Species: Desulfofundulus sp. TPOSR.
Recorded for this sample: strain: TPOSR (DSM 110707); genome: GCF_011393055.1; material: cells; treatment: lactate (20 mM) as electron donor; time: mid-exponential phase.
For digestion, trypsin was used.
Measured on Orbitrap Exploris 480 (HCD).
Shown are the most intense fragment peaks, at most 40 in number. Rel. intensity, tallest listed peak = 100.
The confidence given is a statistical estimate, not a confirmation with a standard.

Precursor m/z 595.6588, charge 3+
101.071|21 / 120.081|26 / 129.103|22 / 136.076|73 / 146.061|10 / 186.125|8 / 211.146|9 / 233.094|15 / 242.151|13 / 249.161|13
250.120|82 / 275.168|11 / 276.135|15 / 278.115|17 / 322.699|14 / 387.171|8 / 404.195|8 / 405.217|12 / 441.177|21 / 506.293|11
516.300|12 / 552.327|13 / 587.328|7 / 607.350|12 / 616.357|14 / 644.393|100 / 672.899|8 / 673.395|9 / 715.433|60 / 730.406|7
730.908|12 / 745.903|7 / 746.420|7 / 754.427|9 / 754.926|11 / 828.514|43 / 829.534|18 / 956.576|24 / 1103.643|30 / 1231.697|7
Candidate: NYYLQFQIAPMIRK (prob. 99%)
PTMs: none | Calculated mass: 1783.9443 Da | Precursor error: +5.7 ppm | Share of listed intensity explained: 80% | Bonds covered: 8 of 13 | Neutral mass: 1783.955 Da
Fragment annotation:
Q immonium 101.071
F immonium 120.081
y1-18 129.103
Y immonium 136.076
int(LQ) 242.151
a2 250.120
int(QF) 276.135
b2 278.115
y5(2+) 322.699
int(QFQ) 404.195
int(YLQ) 405.217
b3 441.177
y9(2+) 552.327
y10(2+) 616.357
y5 644.393
y11(2+) 672.899
y11(2+) M+1 673.395
y6 715.433
y12-17(2+) 745.903
y12(2+) 754.427
y12(2+) M+1 754.926
y7 828.514
y8 956.576
y9 1103.643
y10 1231.697